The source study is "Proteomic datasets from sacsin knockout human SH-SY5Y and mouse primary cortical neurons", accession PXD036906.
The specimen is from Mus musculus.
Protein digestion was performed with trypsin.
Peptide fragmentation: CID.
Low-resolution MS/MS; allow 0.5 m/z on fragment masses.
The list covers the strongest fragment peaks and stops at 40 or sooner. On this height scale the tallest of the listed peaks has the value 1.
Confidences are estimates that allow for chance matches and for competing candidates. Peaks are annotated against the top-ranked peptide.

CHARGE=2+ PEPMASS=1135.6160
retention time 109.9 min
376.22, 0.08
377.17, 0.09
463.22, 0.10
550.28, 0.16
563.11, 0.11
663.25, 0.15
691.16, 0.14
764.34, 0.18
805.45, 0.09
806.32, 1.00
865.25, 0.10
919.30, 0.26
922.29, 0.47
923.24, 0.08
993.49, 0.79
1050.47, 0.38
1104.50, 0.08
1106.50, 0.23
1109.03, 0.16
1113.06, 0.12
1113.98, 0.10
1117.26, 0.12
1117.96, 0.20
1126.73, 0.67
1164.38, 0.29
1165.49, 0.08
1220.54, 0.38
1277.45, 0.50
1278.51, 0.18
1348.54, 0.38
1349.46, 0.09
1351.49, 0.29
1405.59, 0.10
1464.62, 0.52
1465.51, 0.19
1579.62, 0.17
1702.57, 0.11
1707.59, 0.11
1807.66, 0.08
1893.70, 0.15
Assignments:
376.22 y1 +K[+229.1629]
463.22 y2 +S
550.28 y3 +S
764.34 y5 +TL
865.25 y6 +T
922.29 y7 +G
993.49 y8 +A
1106.50 y9 +I
1220.54 y10 +N
1351.49 y11 +M
1464.62 y12 +L
1579.62 y13 +D
1707.59 y14 +Q
1893.70 y15 +W
377.17 b1 +[+229.1629]-F
563.11 b2 +W
691.16 b3 +Q
806.32 b4 +D
919.30 b5 +L
1050.47 b6 +M
1164.38 b7 +N
1277.45 b8 +I
1348.54 b9 +A
1405.59 b10 +G
1807.66 b14
663.25 y4 or a3
1126.73 precursor-H2O²⁺
923.24 y7 iso1
1165.49 b7 iso1
1278.51 b8 iso1
1349.46 b9 iso1
1465.51 y12 iso1
Top candidate: [+229.1629]-FWQDLMNIAGTTLSSK[+229.1629] (confidence 99%)
Modifications: a TMT 6/10/11-plex tag on the N-terminus and a TMT 6/10/11-plex tag on K16; Error: -0.3 ppm; Cleavages seen: 14 of 15; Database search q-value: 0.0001; Protein match: T-complex protein 1 subunit beta (Cct2, P80314); Location: 155-170; Taxon: Mus musculus